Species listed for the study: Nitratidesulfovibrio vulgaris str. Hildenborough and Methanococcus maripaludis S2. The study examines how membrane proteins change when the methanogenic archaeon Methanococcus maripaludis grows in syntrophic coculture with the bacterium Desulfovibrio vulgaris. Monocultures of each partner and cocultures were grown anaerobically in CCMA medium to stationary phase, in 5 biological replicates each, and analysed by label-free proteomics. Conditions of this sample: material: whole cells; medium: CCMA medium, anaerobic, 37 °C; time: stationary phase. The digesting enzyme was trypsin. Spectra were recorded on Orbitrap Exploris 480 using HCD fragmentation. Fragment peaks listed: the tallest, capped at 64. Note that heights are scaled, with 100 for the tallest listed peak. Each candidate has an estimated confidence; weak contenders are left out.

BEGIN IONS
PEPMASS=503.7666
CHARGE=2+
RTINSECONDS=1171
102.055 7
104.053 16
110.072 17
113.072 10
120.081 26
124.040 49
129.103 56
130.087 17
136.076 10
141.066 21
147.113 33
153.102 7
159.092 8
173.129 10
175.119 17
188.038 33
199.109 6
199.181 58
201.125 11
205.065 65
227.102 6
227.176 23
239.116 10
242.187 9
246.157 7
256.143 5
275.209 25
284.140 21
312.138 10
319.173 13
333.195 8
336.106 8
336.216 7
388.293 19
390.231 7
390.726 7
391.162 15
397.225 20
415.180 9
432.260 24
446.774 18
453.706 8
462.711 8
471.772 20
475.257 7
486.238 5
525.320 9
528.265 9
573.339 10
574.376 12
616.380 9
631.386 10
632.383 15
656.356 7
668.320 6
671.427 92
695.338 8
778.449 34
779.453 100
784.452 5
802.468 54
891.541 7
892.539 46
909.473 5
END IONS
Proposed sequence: GM[Oxidation]MPWLKK (very strong)
Modified residues: oxidation on M2
Calculated monoisotopic mass: 1005.5140 Da
Precursor error: +4.6 ppm
Intensity explained: 40%
Protein match: Ketol-acid reductoisomerase (NADP(+)) (ilvC, Q72CA6)
Protein's organism: Nitratidesulfovibrio vulgaris
Residues whose order the peaks leave open: none
Interpreted peaks: y1 +K (147.113), y2 +K (275.209), y3 +L (388.293), y4 +W (574.376), y5 +P (671.427), y5 2+ (336.216), y6 +M (802.468), y7 2+ +M[Oxidation] (475.257), b2 +GM[Oxidation] (205.065), b3 +M (336.106), y1-H2O (129.103), y1-NH3 (130.087), b2-CH4SO (141.066), b6-CH4SO (668.320), int PWL (397.225), int MPW (415.180), int PWLK (525.320), int MPWL (528.265), immonium M (104.053), immonium W (159.092)